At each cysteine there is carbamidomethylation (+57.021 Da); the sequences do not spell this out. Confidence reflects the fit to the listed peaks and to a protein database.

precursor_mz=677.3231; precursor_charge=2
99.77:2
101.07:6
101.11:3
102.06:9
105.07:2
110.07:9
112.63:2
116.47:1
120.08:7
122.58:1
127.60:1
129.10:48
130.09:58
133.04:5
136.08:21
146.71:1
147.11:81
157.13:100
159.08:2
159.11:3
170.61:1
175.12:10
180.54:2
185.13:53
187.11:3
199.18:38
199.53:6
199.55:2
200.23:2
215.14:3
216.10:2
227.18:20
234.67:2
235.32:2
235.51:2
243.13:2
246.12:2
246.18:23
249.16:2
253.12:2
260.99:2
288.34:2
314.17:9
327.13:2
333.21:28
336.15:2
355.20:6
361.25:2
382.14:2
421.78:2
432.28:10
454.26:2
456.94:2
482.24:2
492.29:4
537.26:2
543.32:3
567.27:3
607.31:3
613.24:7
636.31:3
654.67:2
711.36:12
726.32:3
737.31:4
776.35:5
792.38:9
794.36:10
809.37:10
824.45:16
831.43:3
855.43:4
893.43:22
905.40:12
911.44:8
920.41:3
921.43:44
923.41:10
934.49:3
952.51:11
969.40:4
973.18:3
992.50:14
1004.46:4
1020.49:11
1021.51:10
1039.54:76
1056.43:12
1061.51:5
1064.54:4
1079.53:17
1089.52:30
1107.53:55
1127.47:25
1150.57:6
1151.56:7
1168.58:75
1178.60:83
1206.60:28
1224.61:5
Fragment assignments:
ion	m/z
y1 +K	147.11
y3 +TL	361.25
y4 +M	492.29
y5 +D	607.31
y7 +SD	809.37
y8 +C	969.40
y9 +S	1056.43
y10 +A	1127.47
b2 +LL	227.18
y1-H2O	129.10
y1-NH3	130.09
a2	199.18
imm K	101.11
imm C(cam)	133.04
Match: LLASCSDDMTLK [0.99]
PTMs: only the fixed ones; Calculated mass: 1352.6316 Da; Precursor mass error: +0.0 ppm; Bond coverage: 8 of 11; Measured neutral mass: 1352.632 Da; Order taken from the database: S6-D7, T10-L11

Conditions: Sample organism: Schistosoma mansoni. Sample conditions: material: esophageal fragment; time: adult, 45 days after mouse infection. The proteins had been digested by trypsin.